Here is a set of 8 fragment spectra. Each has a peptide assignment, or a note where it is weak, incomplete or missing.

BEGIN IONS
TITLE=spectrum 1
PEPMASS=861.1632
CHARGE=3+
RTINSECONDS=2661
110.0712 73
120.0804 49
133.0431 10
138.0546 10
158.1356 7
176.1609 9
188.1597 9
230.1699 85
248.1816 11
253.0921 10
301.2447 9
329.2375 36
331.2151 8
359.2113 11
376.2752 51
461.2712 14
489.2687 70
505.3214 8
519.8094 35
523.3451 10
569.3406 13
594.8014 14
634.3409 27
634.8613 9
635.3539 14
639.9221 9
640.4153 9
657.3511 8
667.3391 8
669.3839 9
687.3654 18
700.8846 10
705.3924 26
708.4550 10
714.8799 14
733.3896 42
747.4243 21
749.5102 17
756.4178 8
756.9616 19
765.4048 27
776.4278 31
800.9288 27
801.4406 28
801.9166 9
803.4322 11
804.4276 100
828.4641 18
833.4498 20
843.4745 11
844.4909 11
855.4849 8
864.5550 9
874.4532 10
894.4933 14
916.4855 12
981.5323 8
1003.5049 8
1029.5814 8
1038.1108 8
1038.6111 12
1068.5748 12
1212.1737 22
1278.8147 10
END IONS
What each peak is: y1 376.2752; y2 523.3451; y4 749.5102; y5 864.5550; y7 1278.8147; y7 2+ 639.9221; y8 2+ 708.4550; y9 2+ 756.9616; y14 2+ 1038.1108; b1 359.2113; b3 634.3409; b4 747.4243; b5 894.4933; b6 981.5323; b7 1068.5748; b12 2+ 916.4855; b14 2+ 1029.5814; a1 331.2151; int(DLLF) 489.2687; Imm-H 110.0712; Imm-F 120.0804; tag ion 230.1699; y14 2+ isotope 1038.6111
Rank 1: (+229.16)-EFQLFSSPHGK(+229.16)DLLFK(+229.16) picked at isotope +1
Assignment confidence: 99%
Matched intensity: 44%
Source protein: Serotransferrin (TF, P02787)
Location: 300-315

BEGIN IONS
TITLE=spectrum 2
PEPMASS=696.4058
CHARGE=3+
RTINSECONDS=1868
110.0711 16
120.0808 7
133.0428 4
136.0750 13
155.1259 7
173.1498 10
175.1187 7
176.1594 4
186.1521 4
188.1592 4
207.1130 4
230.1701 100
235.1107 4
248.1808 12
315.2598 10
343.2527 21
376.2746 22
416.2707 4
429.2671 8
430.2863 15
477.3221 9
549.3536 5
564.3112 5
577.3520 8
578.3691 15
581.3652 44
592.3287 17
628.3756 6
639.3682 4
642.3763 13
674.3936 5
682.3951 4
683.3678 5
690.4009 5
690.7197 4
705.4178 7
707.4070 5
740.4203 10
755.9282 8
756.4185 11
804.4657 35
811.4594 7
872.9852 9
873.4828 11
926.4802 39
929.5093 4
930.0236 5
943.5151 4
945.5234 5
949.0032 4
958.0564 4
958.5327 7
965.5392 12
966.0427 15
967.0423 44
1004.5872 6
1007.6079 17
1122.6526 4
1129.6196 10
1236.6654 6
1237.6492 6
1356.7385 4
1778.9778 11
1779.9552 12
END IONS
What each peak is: y1 376.2746; y2 477.3221; y3 578.3691; y4 707.4070; y5 804.4657; y6 2+ 581.3652; y8 2+ 674.3936; y9 2+ 755.9282; y11 2+ 872.9852; b1 343.2527; b2 430.2863; b3 577.3520; b4 740.4203; b5 811.4594; b6 926.4802; b7 2+ 642.3763; b8-NH3 2+ 682.3951; a1 315.2598; a3 549.3536; p-H2O 3+ 690.4009; p-NH3 3+ 690.7197; Imm-F 120.0808; Imm-Y 136.0750; tag ion 230.1701; y11 2+ isotope 873.4828
Rank 1: (+229.16)-LSFYADK(+229.16)PETTK(+229.16)
Assignment confidence: 99%
Matched intensity: 57%
Source protein: Alpha-1-acid glycoprotein 2 (ORM2, P19652)
Location: 142-153

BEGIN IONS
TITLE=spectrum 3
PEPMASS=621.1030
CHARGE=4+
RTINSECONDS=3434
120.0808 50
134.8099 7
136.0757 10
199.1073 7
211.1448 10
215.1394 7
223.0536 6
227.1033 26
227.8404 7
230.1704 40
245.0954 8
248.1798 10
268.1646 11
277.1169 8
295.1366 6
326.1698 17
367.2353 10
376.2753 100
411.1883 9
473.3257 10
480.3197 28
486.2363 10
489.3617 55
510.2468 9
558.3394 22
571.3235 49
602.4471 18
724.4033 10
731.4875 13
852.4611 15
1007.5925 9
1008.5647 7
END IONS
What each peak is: y1 376.2753; y2 489.3617; y3 602.4471; y4 731.4875; y6 1007.5925; b2 211.1448; b3 268.1646; b5 480.3197; b7 724.4033; b8 852.4611; int(PE-CO) 199.1073; int(PE) 227.1033; int(PM(+15.99)) 245.0954; int(FE) 277.1169; int(PEV) 326.1698; int(PGIV) 367.2353; int(PSPE) 411.1883; int(PM(+15.99)QI) 486.2363; Imm-F 120.0808; tag ion 230.1704
Rank 1: IPGIVPM(+15.99)QIPSPEVFEELIK(+229.16)
Assignment confidence: 65%
Close rivals: IPGIVP(+15.99)MQIPSPEVFEELIK(+229.16), probability 30%
Source protein: Retinol-binding protein 3 (RBP3, P10745)
Location: 1011-1030

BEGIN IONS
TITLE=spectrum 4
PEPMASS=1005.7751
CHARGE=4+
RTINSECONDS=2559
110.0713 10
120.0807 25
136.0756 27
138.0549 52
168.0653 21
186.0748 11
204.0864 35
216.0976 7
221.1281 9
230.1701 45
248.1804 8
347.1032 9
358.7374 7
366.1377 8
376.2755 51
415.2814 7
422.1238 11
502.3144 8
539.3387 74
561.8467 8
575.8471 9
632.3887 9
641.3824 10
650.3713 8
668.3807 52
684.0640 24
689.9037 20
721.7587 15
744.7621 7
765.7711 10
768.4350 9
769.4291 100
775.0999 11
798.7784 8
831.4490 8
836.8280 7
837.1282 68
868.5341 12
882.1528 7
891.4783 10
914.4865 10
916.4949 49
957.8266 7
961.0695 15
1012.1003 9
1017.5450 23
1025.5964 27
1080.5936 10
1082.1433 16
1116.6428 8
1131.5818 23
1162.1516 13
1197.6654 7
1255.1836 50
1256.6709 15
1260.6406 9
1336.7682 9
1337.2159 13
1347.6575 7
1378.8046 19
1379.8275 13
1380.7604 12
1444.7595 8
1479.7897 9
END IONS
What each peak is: y1 376.2755; y2 539.3387; y3 668.3807; y4 769.4291; y5 916.4949; y6 1017.5450; y7 1131.5818; y8 1260.6406; y9 1347.6575; b2 2+ 358.7374; b3 2+ 415.2814; b5 2+ 502.3144; b6 2+ 575.8471; b7 2+ 632.3887; b8 1378.8046; b8 2+ 689.9037; b9 2+ 868.5341; b11 2+ 961.0695; b12 2+ 1025.5964; b12 3+ 684.0640; b13 2+ 1082.1433; b13 3+ 721.7587; b14 2+ 1162.1516; b14 3+ 775.0999; b15 2+ 1197.6654; b15 3+ 798.7784; b16 2+ 1255.1836; b16 3+ 837.1282; b17 3+ 891.4783; b19 2+ 1444.7595; y3-H2O 650.3713; int(NT) 216.0976; int(C(+57.02)AD) 347.1032; Imm-F 120.0807; Imm-Y 136.0756; tag ion 230.1701
Rank 1: (+229.16)-K(+229.16)ELSSFIDK(+229.16)GQELC(+57.02)ADYSENTFTEYK(+229.16) picked at isotope +1
Assignment confidence: 99%
Matched intensity: 72%
Source protein: Vitamin D-binding protein (GC, P02774)
Location: 394-419

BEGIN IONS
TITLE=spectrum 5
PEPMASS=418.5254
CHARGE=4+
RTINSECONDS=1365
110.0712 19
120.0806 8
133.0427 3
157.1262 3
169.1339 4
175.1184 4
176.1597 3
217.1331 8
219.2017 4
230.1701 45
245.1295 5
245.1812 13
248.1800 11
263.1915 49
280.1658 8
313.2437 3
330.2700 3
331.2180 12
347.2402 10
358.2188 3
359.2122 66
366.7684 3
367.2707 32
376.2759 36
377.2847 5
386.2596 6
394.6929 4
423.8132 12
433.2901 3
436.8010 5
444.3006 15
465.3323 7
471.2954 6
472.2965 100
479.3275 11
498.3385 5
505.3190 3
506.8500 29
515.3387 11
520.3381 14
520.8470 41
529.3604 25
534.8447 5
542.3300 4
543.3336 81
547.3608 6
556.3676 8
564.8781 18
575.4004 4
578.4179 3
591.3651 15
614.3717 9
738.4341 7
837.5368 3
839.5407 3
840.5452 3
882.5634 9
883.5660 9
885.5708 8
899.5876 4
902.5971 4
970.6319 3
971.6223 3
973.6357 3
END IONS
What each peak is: y1 376.2759; y2 2+ 367.2707; y2 3+ 245.1812; y3 2+ 423.8132; y4 2+ 465.3323; y5 2+ 529.3604; y6 2+ 564.8781; b1 359.2122; b2 472.2965; b3 543.3336; b4 614.3717; y5-NH3 2+ 520.8470; y6-NH3 2+ 556.3676; a1 331.2180; a2 444.3006; a3 515.3387; tag ion 230.1701
Rank 1: (+229.16)-ELAAQT(-18.01)IK(+229.16)K(+229.16)
Assignment confidence: 90%
Matched intensity: 61%
Source protein: Inter-alpha-trypsin inhibitor heavy chain H1 (ITIH1, P19827)
Location: 215-223

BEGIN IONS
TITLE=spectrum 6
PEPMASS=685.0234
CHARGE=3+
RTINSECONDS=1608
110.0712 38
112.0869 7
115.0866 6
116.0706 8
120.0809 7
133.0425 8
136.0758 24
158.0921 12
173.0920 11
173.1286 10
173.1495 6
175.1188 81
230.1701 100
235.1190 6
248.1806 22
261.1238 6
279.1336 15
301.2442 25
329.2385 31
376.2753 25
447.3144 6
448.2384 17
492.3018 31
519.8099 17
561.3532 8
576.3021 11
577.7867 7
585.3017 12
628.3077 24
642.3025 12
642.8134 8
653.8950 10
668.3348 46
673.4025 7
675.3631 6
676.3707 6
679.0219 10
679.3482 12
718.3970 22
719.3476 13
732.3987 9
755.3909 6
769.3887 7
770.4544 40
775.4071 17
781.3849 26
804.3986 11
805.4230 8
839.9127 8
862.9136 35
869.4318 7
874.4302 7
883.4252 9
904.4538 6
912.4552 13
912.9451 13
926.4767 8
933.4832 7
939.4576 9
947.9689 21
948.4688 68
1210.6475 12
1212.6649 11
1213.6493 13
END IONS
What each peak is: none
Rank 1: unknown

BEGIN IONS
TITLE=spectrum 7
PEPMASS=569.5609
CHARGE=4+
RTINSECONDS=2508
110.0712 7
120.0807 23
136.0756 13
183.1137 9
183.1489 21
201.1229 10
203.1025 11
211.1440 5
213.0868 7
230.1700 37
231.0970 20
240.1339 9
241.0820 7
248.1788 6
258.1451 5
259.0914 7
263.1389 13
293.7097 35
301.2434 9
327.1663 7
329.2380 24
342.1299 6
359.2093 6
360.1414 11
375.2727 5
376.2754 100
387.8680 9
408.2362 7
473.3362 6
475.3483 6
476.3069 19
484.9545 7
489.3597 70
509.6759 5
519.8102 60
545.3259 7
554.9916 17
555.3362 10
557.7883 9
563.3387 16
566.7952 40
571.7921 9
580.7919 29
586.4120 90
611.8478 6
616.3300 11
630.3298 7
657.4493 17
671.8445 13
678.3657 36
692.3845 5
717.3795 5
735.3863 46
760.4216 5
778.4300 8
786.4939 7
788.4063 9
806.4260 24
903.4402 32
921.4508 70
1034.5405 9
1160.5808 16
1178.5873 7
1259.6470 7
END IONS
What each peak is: y1 376.2754; y2 489.3597; y3 586.4120; y3 2+ 293.7097; y4 657.4493; y5 786.4939; b1 329.2380; b2 476.3069; b3 563.3387; b5 717.3795; b6 788.4063; b7 903.4402; b10 1160.5808; b11 1259.6470; b3-H2O 545.3259; a1 301.2434; a6 760.4216; int(LS-H2O) 183.1137; int(PL-CO) 183.1489; int(LS) 201.1229; int(TE-CO) 203.1025; int(PL) 211.1440; int(TE-H2O) 213.0868; int(TE) 231.0970; int(LSG-H2O) 240.1339; int(EE-H2O) 241.0820; int(LSG) 258.1451; int(EE) 259.0914; int(TEE-H2O) 342.1299; int(TEE) 360.1414; Imm-F 120.0807; tag ion 230.1700
Rank 1: (+229.16)-VFSN(-17.03)GADLSGVTEEAPLK(+229.16)
Assignment confidence: 75%
Close rivals: something else, probability 25%

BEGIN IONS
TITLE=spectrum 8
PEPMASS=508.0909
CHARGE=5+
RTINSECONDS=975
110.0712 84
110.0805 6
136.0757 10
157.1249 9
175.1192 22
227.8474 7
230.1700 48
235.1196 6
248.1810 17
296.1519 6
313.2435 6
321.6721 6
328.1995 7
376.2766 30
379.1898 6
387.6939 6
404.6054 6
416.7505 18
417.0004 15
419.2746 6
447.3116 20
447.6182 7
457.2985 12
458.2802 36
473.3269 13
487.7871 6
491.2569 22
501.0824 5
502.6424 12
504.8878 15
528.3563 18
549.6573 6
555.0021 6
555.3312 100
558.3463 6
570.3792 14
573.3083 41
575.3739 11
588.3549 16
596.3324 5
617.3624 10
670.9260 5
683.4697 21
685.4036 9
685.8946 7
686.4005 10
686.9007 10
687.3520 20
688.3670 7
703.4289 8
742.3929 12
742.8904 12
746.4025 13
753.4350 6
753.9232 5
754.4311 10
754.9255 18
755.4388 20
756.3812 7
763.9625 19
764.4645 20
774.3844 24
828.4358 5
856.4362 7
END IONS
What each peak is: y1 376.2766; y2 473.3269; y5 2+ 528.3563; y6 3+ 404.6054; y7 2+ 670.9260; y7 3+ 447.6182; y8 2+ 763.9625; y9 3+ 555.3312; y10 3+ 588.3549; y11 3+ 617.3624; b1 458.2802; b2 573.3083; b3 687.3520; b4 774.3844; b4 2+ 387.6939; b4-H2O 756.3812; b5-NH3 856.4362; Imm-H 110.0712; tag ion 230.1700; y8 2+ isotope 764.4645
Rank 1: (+229.16)-K(+100.02)DNSVHWERPQK(+229.16)PK(+229.16)
Assignment confidence: 90%
Matched intensity: 53%
Source protein: Alpha-2-macroglobulin (A2M, P01023)
Location: 1177-1190

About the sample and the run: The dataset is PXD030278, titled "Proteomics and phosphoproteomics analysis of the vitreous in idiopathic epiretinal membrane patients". Taxon: Homo sapiens. The study characterizes the vitreous proteome and phosphoproteome of patients with idiopathic epiretinal membrane, compared with patients with idiopathic macular hole as controls, to find fibrosis-related biomarkers and therapeutic targets. Samples were TMT-labelled and pooled, with parallel reaction monitoring used for verification. Experimental condition: material: vitreous humor. The peptides result from digestion with trypsin. Setup: Orbitrap Exploris 480, HCD.